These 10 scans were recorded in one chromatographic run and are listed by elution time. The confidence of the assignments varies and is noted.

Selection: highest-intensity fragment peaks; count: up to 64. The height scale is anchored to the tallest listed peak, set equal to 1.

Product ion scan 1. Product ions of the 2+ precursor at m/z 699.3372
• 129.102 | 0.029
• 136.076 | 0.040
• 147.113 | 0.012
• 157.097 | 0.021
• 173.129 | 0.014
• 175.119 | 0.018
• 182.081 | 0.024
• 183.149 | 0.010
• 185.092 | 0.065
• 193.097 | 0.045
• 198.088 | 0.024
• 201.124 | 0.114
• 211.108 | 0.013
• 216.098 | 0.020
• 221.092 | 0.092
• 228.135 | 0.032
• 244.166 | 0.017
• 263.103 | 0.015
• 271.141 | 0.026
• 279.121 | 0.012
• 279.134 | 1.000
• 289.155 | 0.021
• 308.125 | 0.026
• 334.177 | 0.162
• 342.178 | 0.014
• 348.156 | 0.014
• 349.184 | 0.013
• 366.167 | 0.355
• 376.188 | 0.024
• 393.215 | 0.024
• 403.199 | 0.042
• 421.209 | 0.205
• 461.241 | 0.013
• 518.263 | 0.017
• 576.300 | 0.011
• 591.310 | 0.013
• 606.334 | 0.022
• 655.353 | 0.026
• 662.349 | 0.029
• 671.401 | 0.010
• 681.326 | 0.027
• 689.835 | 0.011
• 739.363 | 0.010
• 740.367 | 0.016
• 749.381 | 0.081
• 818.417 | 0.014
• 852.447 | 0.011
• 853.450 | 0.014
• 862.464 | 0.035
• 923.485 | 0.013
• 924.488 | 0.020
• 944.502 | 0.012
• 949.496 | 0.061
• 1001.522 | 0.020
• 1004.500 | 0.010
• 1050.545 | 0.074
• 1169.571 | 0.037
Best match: ASGMTSLSAELSSR via the M+1 peak
Certainty: probable
Cleavages seen: 9 of 13
Order not fixed by the main ion series: A1-G3, E10-L11
Explained peaks: {"175.119": "y1", "349.184": "y3", "591.310": "y5", "662.349": "y6", "749.381": "y7", "862.464": "y8", "949.496": "y9", "1050.545": "y10", "216.098": "b3", "198.088": "b3-H2O", "689.835": "p-H2O^2+"}

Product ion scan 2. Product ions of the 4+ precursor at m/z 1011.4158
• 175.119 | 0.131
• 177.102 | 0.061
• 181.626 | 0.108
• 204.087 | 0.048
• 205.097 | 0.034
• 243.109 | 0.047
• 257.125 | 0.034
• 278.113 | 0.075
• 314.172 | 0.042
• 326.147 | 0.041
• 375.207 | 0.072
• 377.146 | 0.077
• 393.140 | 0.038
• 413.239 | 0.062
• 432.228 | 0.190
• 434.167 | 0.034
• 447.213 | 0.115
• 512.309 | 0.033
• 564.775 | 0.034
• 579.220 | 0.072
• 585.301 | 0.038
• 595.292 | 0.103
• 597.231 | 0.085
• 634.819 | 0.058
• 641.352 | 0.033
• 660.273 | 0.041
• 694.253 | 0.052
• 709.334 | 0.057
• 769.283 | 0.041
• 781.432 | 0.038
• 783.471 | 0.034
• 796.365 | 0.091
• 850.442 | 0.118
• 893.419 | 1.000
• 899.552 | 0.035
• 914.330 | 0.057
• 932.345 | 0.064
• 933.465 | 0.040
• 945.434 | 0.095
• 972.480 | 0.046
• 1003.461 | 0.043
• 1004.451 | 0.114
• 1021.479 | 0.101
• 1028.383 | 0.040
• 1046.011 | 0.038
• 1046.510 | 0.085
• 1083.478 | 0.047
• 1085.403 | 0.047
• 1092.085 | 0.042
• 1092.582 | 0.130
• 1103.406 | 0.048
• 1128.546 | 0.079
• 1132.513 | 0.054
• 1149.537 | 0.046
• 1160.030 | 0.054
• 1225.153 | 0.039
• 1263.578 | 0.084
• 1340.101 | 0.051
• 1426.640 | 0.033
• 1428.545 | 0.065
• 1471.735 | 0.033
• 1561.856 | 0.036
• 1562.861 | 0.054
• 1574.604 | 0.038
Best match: GFGDGYN[Deamidated]GYGGGPGGNYGSGNYNDFGNYNQQPSNYGPMK
Certainty: probable
Cleavages seen: 18 of 38
Order not fixed by the main ion series: G1-F2, G3-D4, N7-G8, P13-N16, Y17-N27, P37-K39
Explained peaks: {"375.207": "y3", "432.228": "y4", "595.292": "y5", "709.334": "y6", "796.365": "y7", "893.419": "y8", "447.213": "y8^2+", "1021.479": "y9", "1149.537": "y10", "1263.578": "y11", "1426.640": "y12", "205.097": "b2", "377.146": "b4", "434.167": "b5", "597.231": "b6", "769.283": "b8", "932.345": "b9", "1103.406": "b12", "1428.545": "b16", "1003.461": "y9-H2O", "1004.451": "y9-NH3", "1132.513": "y10-NH3", "579.220": "b6-H2O", "694.253": "b7-H2O", "914.330": "b9-H2O", "1028.383": "b11-H2O", "1085.403": "b12-H2O", "177.102": "a2", "243.109": "internal-NQ", "257.125": "internal-QQ", "278.113": "internal-NY", "326.147": "internal-PGGN", "393.140": "internal-YND"}

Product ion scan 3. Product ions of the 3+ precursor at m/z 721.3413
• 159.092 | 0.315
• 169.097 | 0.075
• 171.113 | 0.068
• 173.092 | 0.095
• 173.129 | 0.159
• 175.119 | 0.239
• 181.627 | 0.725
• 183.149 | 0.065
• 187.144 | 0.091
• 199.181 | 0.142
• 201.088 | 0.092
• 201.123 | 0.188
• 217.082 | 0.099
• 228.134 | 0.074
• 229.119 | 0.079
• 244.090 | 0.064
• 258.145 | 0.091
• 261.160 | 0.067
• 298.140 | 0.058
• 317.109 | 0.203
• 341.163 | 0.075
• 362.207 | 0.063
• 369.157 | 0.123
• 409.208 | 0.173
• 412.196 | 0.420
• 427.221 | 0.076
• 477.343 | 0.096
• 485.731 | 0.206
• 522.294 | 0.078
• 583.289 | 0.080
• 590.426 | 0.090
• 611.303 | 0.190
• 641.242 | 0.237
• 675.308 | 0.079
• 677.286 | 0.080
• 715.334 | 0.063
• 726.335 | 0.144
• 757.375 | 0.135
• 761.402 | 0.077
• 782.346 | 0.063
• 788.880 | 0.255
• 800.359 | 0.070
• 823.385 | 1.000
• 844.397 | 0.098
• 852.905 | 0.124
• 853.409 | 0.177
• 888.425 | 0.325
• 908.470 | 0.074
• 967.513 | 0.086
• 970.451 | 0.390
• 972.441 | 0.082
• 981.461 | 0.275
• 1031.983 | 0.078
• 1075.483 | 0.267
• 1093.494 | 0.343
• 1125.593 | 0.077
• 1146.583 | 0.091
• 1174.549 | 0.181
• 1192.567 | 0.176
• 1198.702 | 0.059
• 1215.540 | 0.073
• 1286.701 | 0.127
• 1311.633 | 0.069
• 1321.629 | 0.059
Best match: EAWAQGLVSEVFPDSTFEK with a sodium ion in place of a proton (+21.982 Da) (unlocalised)
Certainty: probable
Explained peaks: {"611.303": "y5", "726.335": "y6", "823.385": "y7", "412.196": "y7^2+", "970.451": "y8", "485.731": "y8^2+", "788.880": "y14^2+", "852.905": "y15^2+", "888.425": "y16^2+", "981.461": "y17^2+", "201.088": "b2", "1093.494": "b10", "1192.567": "b11", "258.145": "y2-H2O", "844.397": "y15-NH3^2+", "369.157": "b3-H2O", "1075.483": "b10-H2O", "1174.549": "b11-H2O", "1321.629": "b12-H2O", "173.092": "a2", "715.334": "p-H2O^3+", "171.113": "internal-GL", "159.092": "W immonium", "853.409": "y15^2+ isotope"}

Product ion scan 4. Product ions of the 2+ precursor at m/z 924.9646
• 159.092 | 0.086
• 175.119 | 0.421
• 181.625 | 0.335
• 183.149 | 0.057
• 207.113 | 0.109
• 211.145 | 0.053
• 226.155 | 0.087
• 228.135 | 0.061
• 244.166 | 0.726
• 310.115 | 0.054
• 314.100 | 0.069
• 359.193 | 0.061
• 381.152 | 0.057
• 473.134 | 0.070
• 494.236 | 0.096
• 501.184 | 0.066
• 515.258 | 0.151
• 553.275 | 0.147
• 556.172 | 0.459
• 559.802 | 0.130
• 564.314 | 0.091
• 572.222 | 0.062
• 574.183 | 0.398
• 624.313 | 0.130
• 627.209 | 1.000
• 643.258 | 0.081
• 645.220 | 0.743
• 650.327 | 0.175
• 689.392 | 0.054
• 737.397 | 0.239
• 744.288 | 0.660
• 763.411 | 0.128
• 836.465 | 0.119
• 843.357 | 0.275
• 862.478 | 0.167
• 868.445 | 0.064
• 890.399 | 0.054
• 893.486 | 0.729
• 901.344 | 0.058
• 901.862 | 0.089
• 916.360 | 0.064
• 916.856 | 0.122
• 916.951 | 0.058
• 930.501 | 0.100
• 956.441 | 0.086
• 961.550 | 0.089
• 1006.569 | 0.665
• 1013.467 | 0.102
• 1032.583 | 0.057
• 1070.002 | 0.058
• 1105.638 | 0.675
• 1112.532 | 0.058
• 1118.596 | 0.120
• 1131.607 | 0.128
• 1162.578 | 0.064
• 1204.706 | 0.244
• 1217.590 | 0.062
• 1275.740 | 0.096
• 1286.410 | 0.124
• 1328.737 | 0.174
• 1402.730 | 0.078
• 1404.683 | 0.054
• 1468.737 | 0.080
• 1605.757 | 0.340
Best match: C[Pyro-carbamidomethyl]VDDTAVVLGVLAGHDPK
Certainty: favoured
Explained peaks: {"244.166": "y2", "359.193": "y3", "553.275": "y5", "624.313": "y6", "737.397": "y7", "836.465": "y8", "893.486": "y9", "1006.569": "y10", "1105.638": "y11", "1204.706": "y12", "1275.740": "y13", "473.134": "b4", "574.183": "b5", "645.220": "b6", "744.288": "b7", "843.357": "b8", "956.441": "b9", "1013.467": "b10", "1112.532": "b11", "1605.757": "b16", "226.155": "y2-H2O", "556.172": "b5-H2O", "627.209": "b6-H2O", "310.115": "internal-GHD", "381.152": "internal-AGHD"}

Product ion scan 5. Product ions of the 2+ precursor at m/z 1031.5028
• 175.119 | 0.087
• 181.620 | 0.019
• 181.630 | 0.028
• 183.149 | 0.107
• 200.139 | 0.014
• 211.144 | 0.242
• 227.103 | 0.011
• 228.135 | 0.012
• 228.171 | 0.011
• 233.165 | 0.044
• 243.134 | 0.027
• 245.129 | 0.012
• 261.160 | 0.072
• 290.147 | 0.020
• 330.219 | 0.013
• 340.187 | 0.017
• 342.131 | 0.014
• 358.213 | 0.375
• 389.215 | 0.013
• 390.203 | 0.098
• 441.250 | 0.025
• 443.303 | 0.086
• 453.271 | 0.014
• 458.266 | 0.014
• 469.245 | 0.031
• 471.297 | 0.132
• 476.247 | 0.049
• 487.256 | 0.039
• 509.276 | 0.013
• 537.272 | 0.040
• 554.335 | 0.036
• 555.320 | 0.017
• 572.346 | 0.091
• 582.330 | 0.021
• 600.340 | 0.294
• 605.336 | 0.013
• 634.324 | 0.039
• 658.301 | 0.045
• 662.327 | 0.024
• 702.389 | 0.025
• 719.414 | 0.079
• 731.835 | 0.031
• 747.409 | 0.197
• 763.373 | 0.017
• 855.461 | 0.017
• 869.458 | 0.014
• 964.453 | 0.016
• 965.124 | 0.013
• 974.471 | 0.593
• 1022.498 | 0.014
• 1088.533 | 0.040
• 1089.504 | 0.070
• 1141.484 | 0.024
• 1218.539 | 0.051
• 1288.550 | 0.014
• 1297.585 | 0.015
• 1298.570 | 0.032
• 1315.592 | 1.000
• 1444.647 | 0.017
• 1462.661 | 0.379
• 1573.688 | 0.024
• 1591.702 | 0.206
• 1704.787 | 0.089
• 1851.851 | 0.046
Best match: PLFLEFPEDPNTWSVDR
Certainty: secure
Cleavages seen: 14 of 16
Order not fixed by the main ion series: P1-L2, P10-N11
Explained peaks: {"175.119": "y1", "290.147": "y2", "389.215": "y3", "476.247": "y4", "662.327": "y5", "763.373": "y6", "974.471": "y8", "1089.504": "y9", "1218.539": "y10", "1315.592": "y11", "658.301": "y11^2+", "1462.661": "y12", "731.835": "y12^2+", "1591.702": "y13", "1704.787": "y14", "1851.851": "y15", "211.144": "b2", "358.213": "b3", "471.297": "b4", "600.340": "b5", "747.409": "b6", "1088.533": "b9", "1297.585": "y11-H2O", "1298.570": "y11-NH3", "1444.647": "y12-H2O", "1573.688": "y13-H2O", "582.330": "b5-H2O", "183.149": "a2", "330.219": "a3", "443.303": "a4", "572.346": "a5", "719.414": "a6", "1022.498": "p-H2O^2+", "227.103": "internal-PE", "233.165": "internal-LF-CO", "243.134": "internal-LE", "245.129": "internal-FP", "261.160": "internal-LF", "342.131": "internal-PED", "390.203": "internal-FLE", "487.256": "internal-LEFP", "537.272": "internal-FLEF"}

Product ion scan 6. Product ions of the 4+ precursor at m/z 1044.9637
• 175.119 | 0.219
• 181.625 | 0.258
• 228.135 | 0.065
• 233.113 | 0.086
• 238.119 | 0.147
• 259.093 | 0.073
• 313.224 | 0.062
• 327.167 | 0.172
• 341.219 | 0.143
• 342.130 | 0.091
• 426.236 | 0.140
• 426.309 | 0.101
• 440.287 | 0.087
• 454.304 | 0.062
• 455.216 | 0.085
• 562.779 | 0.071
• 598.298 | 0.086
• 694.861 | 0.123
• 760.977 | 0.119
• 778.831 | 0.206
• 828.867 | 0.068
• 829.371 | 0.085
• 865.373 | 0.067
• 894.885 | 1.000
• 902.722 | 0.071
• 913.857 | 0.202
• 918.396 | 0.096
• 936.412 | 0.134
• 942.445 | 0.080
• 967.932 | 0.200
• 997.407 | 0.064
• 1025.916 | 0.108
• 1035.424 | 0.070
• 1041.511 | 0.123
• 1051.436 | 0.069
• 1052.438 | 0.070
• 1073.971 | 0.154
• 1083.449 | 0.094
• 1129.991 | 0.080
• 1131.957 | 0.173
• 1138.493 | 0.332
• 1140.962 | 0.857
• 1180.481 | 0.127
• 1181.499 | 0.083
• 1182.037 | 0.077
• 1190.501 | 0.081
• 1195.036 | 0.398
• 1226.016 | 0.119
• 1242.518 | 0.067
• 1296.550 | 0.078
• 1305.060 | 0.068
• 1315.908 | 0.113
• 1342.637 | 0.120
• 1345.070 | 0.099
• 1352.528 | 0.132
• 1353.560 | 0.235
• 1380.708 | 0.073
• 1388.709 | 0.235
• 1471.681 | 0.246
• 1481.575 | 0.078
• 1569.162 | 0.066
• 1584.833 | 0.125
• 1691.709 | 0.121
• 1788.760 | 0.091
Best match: LGLGIDEDEVTAEEPSAAVPDEIPPLEGDEDASRMEEVD with a potassium ion in place of a proton (+37.956 Da) (unlocalised)
Certainty: probable
Explained peaks: {"233.113": "y2", "865.373": "y7", "936.412": "y8", "1051.436": "y9", "1180.481": "y10", "1352.528": "y12", "1481.575": "y13", "1691.709": "y15", "1788.760": "y16", "894.885": "y16^2+", "1140.962": "y20^2+", "1190.501": "y21^2+", "1226.016": "y22^2+", "1305.060": "y24^2+", "341.219": "b4", "454.304": "b5", "942.445": "b9", "1041.511": "b10", "1342.637": "b13", "1471.681": "b14", "918.396": "y8-H2O", "1025.916": "y18-H2O^2+", "1131.957": "y20-H2O^2+", "1181.499": "y21-H2O^2+", "1296.550": "y24-NH3^2+", "1345.070": "y25-NH3^2+", "313.224": "a4", "426.309": "a5", "228.135": "internal-GLG", "259.093": "internal-EE", "327.167": "internal-PSAA", "426.236": "internal-PSAAV", "1052.438": "y9 isotope"}

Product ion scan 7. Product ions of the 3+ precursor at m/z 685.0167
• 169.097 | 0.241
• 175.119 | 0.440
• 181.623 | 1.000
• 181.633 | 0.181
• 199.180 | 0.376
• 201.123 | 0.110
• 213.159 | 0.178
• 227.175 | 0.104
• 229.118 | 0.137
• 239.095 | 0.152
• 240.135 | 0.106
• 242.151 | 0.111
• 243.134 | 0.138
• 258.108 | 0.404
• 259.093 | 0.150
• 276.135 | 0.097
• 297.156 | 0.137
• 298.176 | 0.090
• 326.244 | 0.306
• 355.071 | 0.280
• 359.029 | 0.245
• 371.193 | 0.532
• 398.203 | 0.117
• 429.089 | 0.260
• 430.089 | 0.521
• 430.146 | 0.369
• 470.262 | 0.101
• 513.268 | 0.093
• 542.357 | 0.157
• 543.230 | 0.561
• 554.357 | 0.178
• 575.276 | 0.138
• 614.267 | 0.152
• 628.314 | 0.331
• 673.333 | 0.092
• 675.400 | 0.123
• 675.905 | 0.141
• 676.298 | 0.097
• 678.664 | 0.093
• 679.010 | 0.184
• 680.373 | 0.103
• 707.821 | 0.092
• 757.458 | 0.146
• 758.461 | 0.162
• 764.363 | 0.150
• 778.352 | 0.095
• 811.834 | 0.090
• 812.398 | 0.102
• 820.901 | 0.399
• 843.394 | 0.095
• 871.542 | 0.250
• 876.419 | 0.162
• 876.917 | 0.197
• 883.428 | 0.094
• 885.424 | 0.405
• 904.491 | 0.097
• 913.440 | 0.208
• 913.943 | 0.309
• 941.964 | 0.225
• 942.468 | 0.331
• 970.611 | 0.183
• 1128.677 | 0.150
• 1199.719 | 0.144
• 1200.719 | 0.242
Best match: GLIEIISNAAEYENIPIR plus a calcium ion in place of two protons (+37.947 Da), site not determined
Certainty: uncertain
Explained peaks: {"175.119": "y1", "904.491": "y7", "707.821": "y12^2+", "764.363": "y13^2+", "820.901": "y14^2+", "885.424": "y15^2+", "941.964": "y16^2+", "628.314": "y16^3+", "812.398": "y14-NH3^2+", "876.419": "y15-H2O^2+", "876.917": "y15-NH3^2+", "679.010": "p-H2O^3+", "942.468": "y16^2+ isotope"}

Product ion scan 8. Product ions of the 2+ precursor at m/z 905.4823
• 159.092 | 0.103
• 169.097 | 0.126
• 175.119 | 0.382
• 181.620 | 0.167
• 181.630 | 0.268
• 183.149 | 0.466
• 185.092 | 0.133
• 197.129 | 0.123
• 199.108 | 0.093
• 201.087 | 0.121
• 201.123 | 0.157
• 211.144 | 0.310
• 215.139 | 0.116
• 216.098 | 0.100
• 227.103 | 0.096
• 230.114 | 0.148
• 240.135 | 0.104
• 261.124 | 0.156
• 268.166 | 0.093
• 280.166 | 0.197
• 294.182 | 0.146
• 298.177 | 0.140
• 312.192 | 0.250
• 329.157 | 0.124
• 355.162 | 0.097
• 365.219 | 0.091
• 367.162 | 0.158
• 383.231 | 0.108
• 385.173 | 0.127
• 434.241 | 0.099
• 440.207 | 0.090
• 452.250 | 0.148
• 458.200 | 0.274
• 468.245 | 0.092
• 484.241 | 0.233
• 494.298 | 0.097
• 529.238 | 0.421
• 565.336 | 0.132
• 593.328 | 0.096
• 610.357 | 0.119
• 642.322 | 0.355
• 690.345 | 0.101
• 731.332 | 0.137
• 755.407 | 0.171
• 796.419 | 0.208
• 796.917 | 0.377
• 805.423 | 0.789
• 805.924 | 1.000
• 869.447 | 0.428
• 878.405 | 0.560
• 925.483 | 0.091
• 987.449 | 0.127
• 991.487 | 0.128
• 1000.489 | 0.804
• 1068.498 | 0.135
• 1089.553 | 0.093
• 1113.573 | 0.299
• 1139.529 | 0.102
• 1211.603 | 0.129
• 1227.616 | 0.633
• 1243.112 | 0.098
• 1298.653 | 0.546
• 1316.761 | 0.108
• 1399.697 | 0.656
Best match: LSPLTANLMNLLAEN[Ammonia-loss]GR
Certainty: favoured
Explained peaks: {"175.119": "y1", "329.157": "y3", "458.200": "y4", "529.238": "y5", "642.322": "y6", "755.407": "y7", "869.447": "y8", "1000.489": "y9", "1113.573": "y10", "1227.616": "y11", "1298.653": "y12", "1399.697": "y13", "805.423": "y15^2+", "201.123": "b2", "298.177": "b3", "796.419": "y15-H2O^2+", "796.917": "y15-NH3^2+", "280.166": "b3-H2O", "494.298": "b5-H2O", "565.336": "b6-H2O", "183.149": "internal-PL-CO", "185.092": "internal-SP", "197.129": "internal-LT-H2O", "201.087": "internal-AE", "211.144": "internal-PL", "215.139": "internal-LT", "294.182": "internal-PLT-H2O", "312.192": "internal-PLT", "383.231": "internal-PLTA", "610.357": "internal-PLTANL", "805.924": "y15^2+ isotope"}

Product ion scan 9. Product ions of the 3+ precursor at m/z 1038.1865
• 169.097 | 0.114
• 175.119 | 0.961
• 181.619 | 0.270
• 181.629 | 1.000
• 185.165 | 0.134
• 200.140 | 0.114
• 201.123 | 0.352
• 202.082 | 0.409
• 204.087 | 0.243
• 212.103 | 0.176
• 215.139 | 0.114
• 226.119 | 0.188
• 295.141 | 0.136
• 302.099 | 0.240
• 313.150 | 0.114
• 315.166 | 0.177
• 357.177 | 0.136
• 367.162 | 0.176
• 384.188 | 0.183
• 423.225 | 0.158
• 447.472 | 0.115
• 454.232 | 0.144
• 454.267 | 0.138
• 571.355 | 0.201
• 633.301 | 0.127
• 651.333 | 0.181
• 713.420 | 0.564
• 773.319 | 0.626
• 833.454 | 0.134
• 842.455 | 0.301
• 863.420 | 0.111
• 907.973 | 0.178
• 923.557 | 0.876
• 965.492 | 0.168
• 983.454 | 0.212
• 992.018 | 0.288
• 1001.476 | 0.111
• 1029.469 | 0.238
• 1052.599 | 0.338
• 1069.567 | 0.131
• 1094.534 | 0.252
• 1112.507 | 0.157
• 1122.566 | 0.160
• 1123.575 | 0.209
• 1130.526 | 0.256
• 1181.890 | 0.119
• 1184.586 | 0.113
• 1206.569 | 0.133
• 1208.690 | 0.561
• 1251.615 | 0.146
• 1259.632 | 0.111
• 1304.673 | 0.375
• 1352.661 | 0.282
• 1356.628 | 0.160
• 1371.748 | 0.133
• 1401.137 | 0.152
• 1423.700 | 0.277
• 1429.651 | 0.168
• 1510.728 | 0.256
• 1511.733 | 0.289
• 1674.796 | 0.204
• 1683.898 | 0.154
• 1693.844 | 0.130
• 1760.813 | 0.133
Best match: DEGLTN[Deamidated]GSILEPAMPNTYGVEPLPQEVLK
Certainty: favoured
Explained peaks: {"713.420": "y6", "923.557": "y8", "1052.599": "y9", "1208.690": "y11", "1371.748": "y12", "1683.898": "y15", "842.455": "y15^2+", "907.973": "y16^2+", "992.018": "y18^2+", "302.099": "b3", "1001.476": "b10", "1130.526": "b11", "1429.651": "b14", "833.454": "y15-H2O^2+", "1112.507": "b11-H2O", "295.141": "internal-PNT-H2O", "313.150": "internal-PNT", "357.177": "internal-QEV", "454.232": "internal-PQEV"}

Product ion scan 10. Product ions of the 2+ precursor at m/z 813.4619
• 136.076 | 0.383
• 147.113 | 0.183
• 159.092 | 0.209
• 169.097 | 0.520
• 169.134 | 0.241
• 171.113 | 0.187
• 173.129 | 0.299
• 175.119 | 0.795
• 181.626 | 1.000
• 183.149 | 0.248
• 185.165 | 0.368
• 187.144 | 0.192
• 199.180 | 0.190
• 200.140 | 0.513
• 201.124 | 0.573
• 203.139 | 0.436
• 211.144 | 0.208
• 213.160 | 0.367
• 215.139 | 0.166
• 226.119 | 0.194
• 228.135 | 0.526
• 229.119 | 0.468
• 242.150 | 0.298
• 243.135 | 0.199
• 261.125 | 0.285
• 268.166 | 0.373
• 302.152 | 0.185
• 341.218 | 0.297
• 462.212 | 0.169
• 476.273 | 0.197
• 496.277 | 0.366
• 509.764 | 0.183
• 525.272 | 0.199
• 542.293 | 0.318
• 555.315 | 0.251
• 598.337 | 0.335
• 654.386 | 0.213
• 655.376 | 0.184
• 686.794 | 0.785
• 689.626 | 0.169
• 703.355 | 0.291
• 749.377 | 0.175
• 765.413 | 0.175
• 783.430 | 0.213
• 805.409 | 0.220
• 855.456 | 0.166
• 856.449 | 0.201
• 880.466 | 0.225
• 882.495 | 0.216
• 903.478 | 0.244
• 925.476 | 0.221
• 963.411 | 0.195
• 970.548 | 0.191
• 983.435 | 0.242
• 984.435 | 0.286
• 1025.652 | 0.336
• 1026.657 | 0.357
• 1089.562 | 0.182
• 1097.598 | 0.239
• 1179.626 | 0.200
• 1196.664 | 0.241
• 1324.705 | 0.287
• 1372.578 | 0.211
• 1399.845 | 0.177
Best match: VEPAVSSIVNSIQVLA
Certainty: probable
Cleavages seen: 7 of 15
Order not fixed by the main ion series: V1-E2, P3-V5, S6-I8, N10-I12, L15-A16
Explained peaks: {"203.139": "y2", "229.119": "b2", "496.277": "b5", "783.430": "b8", "882.495": "b9", "1196.664": "b12", "1324.705": "b13", "765.413": "b8-H2O", "1179.626": "b12-NH3", "201.124": "a2"}

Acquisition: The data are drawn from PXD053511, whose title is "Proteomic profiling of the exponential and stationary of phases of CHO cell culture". The sample material stems from Cricetulus griseus. Sample conditions: strain: CHO-K1GS (non-antibody producing); material: cell pellet; medium: CD FortiCHO with 4 mM L-glutamine; treatment: cycloheximide before harvest; dose: 100 µg/ml for 5 min; time: 96 h (exponential phase). Peptides were produced with trypsin as the protease. MS instrument: Orbitrap Eclipse | fragmentation: HCD.